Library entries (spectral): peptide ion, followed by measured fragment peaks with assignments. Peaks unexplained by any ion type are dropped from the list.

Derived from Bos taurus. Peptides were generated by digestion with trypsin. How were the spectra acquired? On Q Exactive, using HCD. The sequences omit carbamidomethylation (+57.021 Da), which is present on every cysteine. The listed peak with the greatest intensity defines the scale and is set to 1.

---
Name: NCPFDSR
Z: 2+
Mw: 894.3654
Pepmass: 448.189
mz_values: [175.119,262.151,275.082,311.151,506.229,524.246,621.300]
intensity_values: [0.488,0.417,0.199,0.237,0.470,0.129,1.000]
ann: ["y1","y2","b2","y5++","y4-H2O","y4","y5"]
How sure: very strong

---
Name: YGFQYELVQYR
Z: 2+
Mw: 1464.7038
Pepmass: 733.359
mz_values: [175.119,221.092,333.156,338.182,368.160,466.241,496.218,540.774,565.309,678.396,807.436,970.499,1081.534,1098.559,1302.656]
intensity_values: [0.176,0.180,0.089,0.130,0.110,0.303,0.129,0.116,0.282,0.377,0.546,1.000,0.177,0.281,0.138]
ann: ["y1","b2","internal GFQ","y2","b3","y3","b4","y8-H2O++","y4","y5","y6","y7","y8-NH3","y8","y10"]
How sure: very strong